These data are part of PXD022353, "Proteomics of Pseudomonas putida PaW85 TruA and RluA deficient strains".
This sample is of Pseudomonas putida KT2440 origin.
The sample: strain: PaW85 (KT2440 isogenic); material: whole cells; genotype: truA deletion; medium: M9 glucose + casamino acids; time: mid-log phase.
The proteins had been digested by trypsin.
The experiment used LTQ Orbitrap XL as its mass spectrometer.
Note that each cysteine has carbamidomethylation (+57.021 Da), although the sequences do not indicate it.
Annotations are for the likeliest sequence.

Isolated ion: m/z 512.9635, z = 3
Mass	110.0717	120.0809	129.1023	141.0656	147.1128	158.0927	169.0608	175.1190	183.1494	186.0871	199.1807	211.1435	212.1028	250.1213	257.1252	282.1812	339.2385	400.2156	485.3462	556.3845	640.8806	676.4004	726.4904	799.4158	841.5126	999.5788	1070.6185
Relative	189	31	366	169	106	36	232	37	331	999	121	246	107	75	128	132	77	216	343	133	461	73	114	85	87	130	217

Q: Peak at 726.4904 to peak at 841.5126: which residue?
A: The step is 115.0222; aspartate (D) has residue mass 115.0269 and matches it.

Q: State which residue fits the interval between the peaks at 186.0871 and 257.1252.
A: Taking the difference yields 71.0381, in agreement with alanine (A), residue mass 71.0371.

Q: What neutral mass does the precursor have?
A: By the relation M = (m/z − 1.00728) × 3, M is 1535.869 Da.

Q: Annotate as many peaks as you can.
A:
129.1023: y(1)-H2O+
147.1128: y(1)+
158.0927: a(2)+
169.0608: b(2)-NH3+
183.1494: internal PL-CO
186.0871: b(2)+
211.1435: internal PL
257.1252: b(3)+
282.1812: internal APL
339.2385: internal PLK
485.3462: y(4)+
556.3845: y(5)+
640.8806: y(13)++
676.4004: y(14)++
726.4904: y(7)+
841.5126: y(8)+
999.5788: y(10)+
1070.6185: y(11)+

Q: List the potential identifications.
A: ANAPLASADGLAPLKK
Reliability: high

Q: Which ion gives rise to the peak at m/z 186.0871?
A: Peak m/z 186.0871 -> b(2)+: the first 2 residues (AN), charge 1+.

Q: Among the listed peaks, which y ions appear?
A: y1, y4, y5, y7, y8, y10, y11, y13 and y14.

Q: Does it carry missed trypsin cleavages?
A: Uncut after K15; total 1.

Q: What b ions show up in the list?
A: b2 and b3.